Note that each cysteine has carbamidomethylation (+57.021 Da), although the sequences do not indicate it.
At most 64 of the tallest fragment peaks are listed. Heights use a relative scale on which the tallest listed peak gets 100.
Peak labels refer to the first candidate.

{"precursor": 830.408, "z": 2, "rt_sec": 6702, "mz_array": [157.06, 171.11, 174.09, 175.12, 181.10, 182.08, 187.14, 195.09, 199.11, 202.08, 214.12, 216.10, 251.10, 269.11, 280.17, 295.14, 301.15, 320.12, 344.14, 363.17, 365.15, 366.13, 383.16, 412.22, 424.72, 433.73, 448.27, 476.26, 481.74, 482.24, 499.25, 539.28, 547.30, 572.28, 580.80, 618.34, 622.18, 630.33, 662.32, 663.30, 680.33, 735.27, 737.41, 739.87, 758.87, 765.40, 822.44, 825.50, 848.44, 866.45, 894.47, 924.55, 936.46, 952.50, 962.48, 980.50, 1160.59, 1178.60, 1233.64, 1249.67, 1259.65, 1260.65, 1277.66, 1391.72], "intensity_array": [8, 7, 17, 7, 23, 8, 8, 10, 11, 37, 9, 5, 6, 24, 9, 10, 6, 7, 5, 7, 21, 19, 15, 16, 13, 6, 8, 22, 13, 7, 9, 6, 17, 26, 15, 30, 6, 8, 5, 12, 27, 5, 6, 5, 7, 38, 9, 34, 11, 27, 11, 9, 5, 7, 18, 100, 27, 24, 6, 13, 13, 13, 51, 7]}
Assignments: 182.08 y1 +Y, 269.11 y2 +S, 383.16 y3 +N, 680.33 y6 +PTV, 195.09 b2 +HG, 363.17 b4 +PA, 476.26 b5 +I, 547.30 b6 +A, 618.34 b7 +A, 765.40 b8 +F, 866.45 b9 +T, 433.73 b9^2, 980.50 b10 +N, 539.28 b11^2 +P, 1178.60 b12 +T, 1277.66 b13 +V, 1391.72 b14 +N, 739.87 b15^2 +S, 251.10 y2-18, 365.15 y3-18, 366.13 y3-17, 662.32 y6-18, 663.30 y6-17, 848.44 b9-18, 424.72 b9-18^2, 962.48 b10-18, 481.74 b10-18^2, 482.24 b10-17^2, 1160.59 b12-18, 580.80 b12-18^2, 1259.65 b13-18, 630.33 b13-18^2, 448.27 a5, 737.41 a8, 952.50 a10, 1249.67 a13, 171.11 internal-PT-28, 174.09 internal-NS-28, 181.10 internal-PT-18, 199.11 internal-PT, 202.08 internal-NS, 214.12 internal-VN, 216.10 internal-TN, 301.15 internal-VNS, 412.22 internal-NPTV, 499.25 internal-PTVNS, 1260.65 b13-18 13C
Shortlist:
- HGPAIAAFTNPTVNSY: secure
Modifications: none
Bonds covered: 13 of 15
Protein match: Glutamine synthetase (glnA, O66514)
Species: Aquifex aeolicus
Precursor neutral mass: 1658.801 Da
Peptide ends: one end was not made by the enzyme
Residues the ladder does not order: H1-G2, P3-A4

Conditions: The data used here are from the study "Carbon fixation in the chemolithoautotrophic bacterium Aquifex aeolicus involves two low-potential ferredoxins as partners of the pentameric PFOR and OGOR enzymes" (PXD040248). Material from Aquifex aeolicus was analysed. Recorded for this sample: strain: VF5; material: cells; medium: SME mineral medium with thiosulfate under H2/CO2; time: late exponential phase; extract: total protein extract (5% SDS), S-Trap digestion. Enzyme used for proteolysis: trypsin. The instrument in this experiment was Q Exactive; ions were fragmented by HCD.